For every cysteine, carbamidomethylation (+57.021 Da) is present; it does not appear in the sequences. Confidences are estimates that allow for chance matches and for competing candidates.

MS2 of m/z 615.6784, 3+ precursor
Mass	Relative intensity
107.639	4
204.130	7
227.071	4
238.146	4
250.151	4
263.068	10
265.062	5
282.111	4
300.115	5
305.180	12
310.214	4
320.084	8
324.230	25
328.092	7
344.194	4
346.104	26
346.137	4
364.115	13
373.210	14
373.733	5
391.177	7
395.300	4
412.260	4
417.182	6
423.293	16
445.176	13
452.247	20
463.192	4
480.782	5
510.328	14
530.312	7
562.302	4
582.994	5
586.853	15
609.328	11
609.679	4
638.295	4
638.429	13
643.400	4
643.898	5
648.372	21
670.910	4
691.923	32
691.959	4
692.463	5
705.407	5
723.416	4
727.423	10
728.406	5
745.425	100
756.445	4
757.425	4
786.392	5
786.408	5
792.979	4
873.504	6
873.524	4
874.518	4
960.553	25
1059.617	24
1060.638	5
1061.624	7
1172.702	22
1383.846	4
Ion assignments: 204.130 is y2 | 263.068 is b2 | 305.180 is y3 | 310.214 is internal VPI | 324.230 is internal PIL | 344.194 is internal PVF | 346.104 is b3-H2O | 364.115 is b3 | 373.210 is y7++ | 423.293 is internal VPIL | 445.176 is b4-H2O | 452.247 is y4 | 463.192 is b4 | 480.782 is y9++ | 510.328 is internal PILVS | 530.312 is y10++ | 586.853 is y11++ | 609.679 is parent-H2O+++ | 643.400 is y12++ | 643.898 is y12++ isotope | 648.372 is y6 | 691.923 is y13++ | 727.423 is y7-H2O | 728.406 is y7-NH3 | 745.425 is y7 | 786.408 is b7 | 873.524 is y8 | 960.553 is y9 | 1059.617 is y10 | 1172.702 is y11
What it could be:
1. DM(ox)TVPILVSKPPVFTGK - 99%
Mods: oxidation on M2 | Molecular formula: C85H141N19O24S | Calculated mass: 1844.0118 Da | Intensity explained: 72% | Bond coverage: 13 of 16 | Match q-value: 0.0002 | Protein's organism: Homo sapiens | Order taken from the database: D1-M2, P12-V13, G16-K17

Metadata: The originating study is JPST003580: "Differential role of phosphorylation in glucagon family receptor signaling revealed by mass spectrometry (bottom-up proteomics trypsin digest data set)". In terms of species, the sample is from Homo sapiens. Experimental condition: strain: FreeStyle 293-F; material: cells; treatment: biotinylated GCGR agonist; dose: 1 µM; time: 10 min. Proteins were proteolysed with trypsin.